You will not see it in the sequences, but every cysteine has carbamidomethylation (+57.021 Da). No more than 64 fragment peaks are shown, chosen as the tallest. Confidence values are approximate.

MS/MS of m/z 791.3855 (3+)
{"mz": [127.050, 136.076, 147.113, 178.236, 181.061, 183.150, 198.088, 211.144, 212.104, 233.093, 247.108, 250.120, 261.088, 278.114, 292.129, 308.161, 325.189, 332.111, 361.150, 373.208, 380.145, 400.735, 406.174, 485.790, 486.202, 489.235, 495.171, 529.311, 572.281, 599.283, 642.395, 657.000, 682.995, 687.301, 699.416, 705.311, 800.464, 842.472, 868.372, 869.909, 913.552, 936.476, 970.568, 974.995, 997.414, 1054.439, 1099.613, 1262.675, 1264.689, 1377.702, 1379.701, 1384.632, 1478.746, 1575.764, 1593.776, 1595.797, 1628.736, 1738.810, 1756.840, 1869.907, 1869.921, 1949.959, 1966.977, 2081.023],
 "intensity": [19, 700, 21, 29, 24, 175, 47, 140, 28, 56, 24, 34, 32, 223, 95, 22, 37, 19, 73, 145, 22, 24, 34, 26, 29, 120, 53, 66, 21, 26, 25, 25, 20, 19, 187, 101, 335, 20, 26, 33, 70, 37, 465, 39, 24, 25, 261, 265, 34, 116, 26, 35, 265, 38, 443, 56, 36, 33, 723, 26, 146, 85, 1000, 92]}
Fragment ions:
ion	m/z
y1	147.113
y3	373.208
y4	529.311
y5	642.395
y6	699.416
y7	800.464
y7 2+	400.735
y8	913.552
y9	970.568
y9 2+	485.790
y10	1099.613
y11	1262.675
y12	1377.702
y13	1478.746
y14	1593.776
y15	1756.840
y16	1869.921
y17	1966.977
y18	2081.023
b3	292.129
b4	406.174
y14-H2O	1575.764
y17-NH3	1949.959
y17-H2O 2+	974.995
b5-NH3	486.202
b6-NH3	599.283
int. PL-CO	183.150
int. PL	211.144
int. NP	212.104
int. YN-CO	250.120
int. YN	278.114
int. NPL	325.189
int. DTD	332.111
int. YDT	380.145
int. PLYD	489.235
int. YDTD	495.171
int. PLYDTD	705.311
imm. Y	136.076
Putative IDs:
* GAYNPLYDTDYEGLTGLRPEK, probability 99%
Mods: none
Chemical formula: C106H158N26O36
Calculated mass: 2371.1332 Da
Error: +0.6 ppm
Intensity explained: 89%
From protein: CCR4-NOT transcription complex subunit 11 (LOC113502199, A0A7E5WFH6)
Position in protein: 237-257
Precursor neutral mass: 2371.135 Da
Order taken from the database: G1-Y3, P19-E20

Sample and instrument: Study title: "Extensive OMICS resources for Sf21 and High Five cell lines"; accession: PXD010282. Species in the dataset: Spodoptera frugiperda and Trichoplusia ni. Sample conditions: strain: High Five; material: cells; extract: tryptic peptides, high pH reversed-phase prefractionated; method: MaxQuant Andromeda peak list, HCD FTMS. Digestion: trypsin. The software merged each recognised isotope cluster into one peak at charge 1.